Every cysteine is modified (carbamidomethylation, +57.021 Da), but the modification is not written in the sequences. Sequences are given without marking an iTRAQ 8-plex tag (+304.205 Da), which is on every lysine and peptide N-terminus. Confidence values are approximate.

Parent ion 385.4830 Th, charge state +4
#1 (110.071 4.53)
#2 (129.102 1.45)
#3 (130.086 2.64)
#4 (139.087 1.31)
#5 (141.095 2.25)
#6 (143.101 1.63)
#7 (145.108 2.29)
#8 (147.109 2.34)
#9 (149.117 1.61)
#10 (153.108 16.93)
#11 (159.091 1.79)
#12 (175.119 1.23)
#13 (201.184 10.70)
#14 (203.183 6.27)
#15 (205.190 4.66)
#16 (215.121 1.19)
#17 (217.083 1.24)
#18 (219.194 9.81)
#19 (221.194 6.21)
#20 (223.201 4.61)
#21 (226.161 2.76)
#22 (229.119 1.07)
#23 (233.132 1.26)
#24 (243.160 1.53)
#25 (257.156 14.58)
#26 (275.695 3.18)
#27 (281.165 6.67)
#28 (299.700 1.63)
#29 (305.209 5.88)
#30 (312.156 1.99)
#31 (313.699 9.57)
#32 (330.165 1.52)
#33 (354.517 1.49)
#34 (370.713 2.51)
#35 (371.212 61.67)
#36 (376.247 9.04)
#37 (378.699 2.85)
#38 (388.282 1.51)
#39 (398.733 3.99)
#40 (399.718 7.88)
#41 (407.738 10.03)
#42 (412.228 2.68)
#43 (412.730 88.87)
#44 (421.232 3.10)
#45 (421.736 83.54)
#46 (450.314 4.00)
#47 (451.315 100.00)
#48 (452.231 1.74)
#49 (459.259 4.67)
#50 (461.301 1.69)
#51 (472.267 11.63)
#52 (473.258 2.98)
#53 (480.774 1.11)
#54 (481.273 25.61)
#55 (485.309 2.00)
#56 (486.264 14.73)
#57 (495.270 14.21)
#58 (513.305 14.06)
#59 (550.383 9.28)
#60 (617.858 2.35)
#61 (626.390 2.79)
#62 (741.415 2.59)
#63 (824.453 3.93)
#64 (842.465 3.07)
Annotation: y1 = 451.315, y1(2+) = 226.161, y2 = 550.383, y2(2+) = 275.695, b1 = 376.247, b2 = 513.305, b2(2+) = 257.156, b3 = 626.390, b3(2+) = 313.699, b4 = 741.415, b4(2+) = 371.212, b5 = 842.465, b5(2+) = 421.736, b6(2+) = 495.270, b5-H2O = 824.453, b5-H2O(2+) = 412.730, b6-H2O(2+) = 486.264, a2 = 485.309, internal LD = 229.119, internal LDT-H2O = 312.156, internal LDT = 330.165, imm(H) = 110.071, intact tag = 305.209
Possible identities:
1. AHLDTFVK - high, 99%
Formula: C57[13C]14H115N17[15N]2O18 | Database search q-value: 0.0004 | Precursor neutral mass: 1537.903 Da

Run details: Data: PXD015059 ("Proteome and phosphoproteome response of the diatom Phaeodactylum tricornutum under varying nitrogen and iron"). Source organism: Phaeodactylum tricornutum. Recorded for this sample: material: cells. Protease for the digest: trypsin. Source instrument: LTQ Orbitrap Velos.